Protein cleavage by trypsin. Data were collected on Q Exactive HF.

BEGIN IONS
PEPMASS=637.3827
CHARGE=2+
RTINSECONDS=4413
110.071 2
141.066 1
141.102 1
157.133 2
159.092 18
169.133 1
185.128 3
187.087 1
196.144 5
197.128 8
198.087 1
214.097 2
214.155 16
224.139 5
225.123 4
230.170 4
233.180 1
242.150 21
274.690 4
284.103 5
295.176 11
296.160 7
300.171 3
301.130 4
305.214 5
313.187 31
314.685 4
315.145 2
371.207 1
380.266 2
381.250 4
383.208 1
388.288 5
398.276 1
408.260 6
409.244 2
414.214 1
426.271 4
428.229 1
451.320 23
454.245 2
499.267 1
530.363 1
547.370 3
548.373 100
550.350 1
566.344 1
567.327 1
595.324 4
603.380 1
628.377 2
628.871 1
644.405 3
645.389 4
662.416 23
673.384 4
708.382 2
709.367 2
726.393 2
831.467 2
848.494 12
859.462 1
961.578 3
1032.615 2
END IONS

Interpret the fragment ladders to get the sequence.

At charge 2+, a precursor m/z of 637.3827 gives a neutral mass of 1272.751 Da.

Series: y; read from: C-terminus; start: water plus a proton (19.018):
y1 451.320: +432.302 = K(+304.21)
y2 548.373: +97.053 = P
y3 662.416: +114.043 = N
y4 848.494: +186.078 = W
y5 961.578: +113.084 = L/I
y6 1032.615: +71.037 = A
Last y ion to whole peptide (MH+): 241.14 = a gap that fits L/I + Q (order open)

b series, N-terminal residue first, counted from a proton (1.007):
b2 242.150: +241.143 = a gap that fits L/I + Q (order open)
b3 313.187: +71.037 = A
b4 426.271: +113.084 = L/I
b6 726.393: +300.122 = a gap that fits H + Y, or N + W (order open)
How far from the last b ion to MH+ minus water? 529.35 = a gap that fits K(+304.21) + P (order open)

Combined: [gap 241.143]ALWNPK(+304.21). These steps give only the mass of each gap. L = Leu or Ile.

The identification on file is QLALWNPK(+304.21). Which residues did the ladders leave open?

241.143 Da is QL, whose residues add up to 241.143.
Its calculated mass is 1272.751 Da, and the precursor gives 1272.751.

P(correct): 0.99
Annotated peaks: y2 (548.37); b3 (313.19); y3 (662.42); y1 (451.32); b2 (242.15); immonium W (159.09); a2 (214.16); y4 (848.49); b3-18 (295.18); b3-17 (296.16); b4-18 (408.26); b2-18 (224.14); intact tag (305.21); int(WN) (301.13); b5-17 (595.32); y3-17 (645.39); b2-17 (225.12); b4 (426.27); int(LW) (300.17); int(LA) (185.13); y5 (961.58); y3-18 (644.41); b4-17 (409.24); b6-18 (708.38); y6 (1032.62); int(LA-28) (157.13); b6-17 (709.37); parent-18^2 (628.38); y4-17 (831.47); b6 (726.39); a4 (398.28); int(ALW) (371.21); int(LWN) (414.21); y2-18 (530.36); parent-17^2 (628.87)